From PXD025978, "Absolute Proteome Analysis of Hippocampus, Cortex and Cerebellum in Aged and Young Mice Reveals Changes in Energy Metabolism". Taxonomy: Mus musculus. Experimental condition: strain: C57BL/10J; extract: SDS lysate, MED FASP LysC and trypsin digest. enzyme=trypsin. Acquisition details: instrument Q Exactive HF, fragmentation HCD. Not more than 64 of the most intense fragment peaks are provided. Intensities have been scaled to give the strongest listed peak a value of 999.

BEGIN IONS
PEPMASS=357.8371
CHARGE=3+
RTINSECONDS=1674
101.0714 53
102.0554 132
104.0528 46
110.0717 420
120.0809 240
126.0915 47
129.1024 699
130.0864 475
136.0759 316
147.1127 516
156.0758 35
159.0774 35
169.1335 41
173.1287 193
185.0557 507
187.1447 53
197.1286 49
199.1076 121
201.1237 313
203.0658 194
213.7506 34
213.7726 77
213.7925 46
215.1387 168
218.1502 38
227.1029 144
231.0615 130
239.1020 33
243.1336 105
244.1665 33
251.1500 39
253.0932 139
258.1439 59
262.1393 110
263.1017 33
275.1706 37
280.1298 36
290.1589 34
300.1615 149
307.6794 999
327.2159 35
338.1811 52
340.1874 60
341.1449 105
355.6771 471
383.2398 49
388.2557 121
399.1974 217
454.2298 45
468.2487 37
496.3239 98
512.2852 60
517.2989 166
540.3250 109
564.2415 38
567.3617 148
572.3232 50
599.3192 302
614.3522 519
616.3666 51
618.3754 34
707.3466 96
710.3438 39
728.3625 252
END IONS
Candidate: DDIESLHDK
Estimated probability: 99%
Share of listed intensity explained: 42%
Cleavages seen: 7 of 8
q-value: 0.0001
Protein: Cytoplasmic dynein 1 heavy chain 1 (Dync1h1, Q9JHU4)
Position in protein: 612-620
Residues the ladder does not order: none
Interpreted peaks: 102.0554 is immonium E; 110.0717 is immonium H; 129.1024 is y1-H2O; 130.0864 is y1-NH3; 147.1127 is y1; 203.0658 is a2; 231.0615 is b2; 262.1393 is y2; 300.1615 is y5(2+); 338.1811 is internal SLH; 355.6771 is y6-H2O(2+); 399.1974 is y3; 512.2852 is y4; 599.3192 is y5; 710.3438 is y6-H2O; 728.3625 is y6